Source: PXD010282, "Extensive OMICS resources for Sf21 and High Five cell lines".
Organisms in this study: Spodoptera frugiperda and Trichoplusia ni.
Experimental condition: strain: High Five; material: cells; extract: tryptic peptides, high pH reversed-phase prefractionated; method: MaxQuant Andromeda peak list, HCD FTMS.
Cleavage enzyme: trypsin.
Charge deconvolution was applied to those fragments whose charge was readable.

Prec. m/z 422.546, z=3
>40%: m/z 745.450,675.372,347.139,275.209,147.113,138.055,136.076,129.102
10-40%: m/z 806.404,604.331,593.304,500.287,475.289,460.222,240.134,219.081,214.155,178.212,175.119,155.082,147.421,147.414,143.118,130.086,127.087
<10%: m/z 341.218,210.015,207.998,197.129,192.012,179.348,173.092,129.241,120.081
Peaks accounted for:
- y1 +K, 147.113
- y2 +K, 275.209
- y4 +AE, 475.289
- y5 +E, 604.331
- y6 +A, 675.372
- y7 +M, 806.404
- b2 +AM(ox), 219.081
- b3 +Q, 347.139
- b4 +L, 460.222
- y1-H2O, 129.102
- y1-NH3, 130.086
- b2-CH4SO, 155.082
Best match: AM(ox)QLMAEAEKK
ID confidence: secure, 99%
Mods: oxidation on M2
Elemental formula: C52H92N14O18S2
Share of listed intensity explained: 49%
Backbone bonds with an ion: 8 of 10
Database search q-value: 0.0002
Measured neutral mass: 1264.616 Da
Order not fixed by the main ion series: A1-M2, A8-E9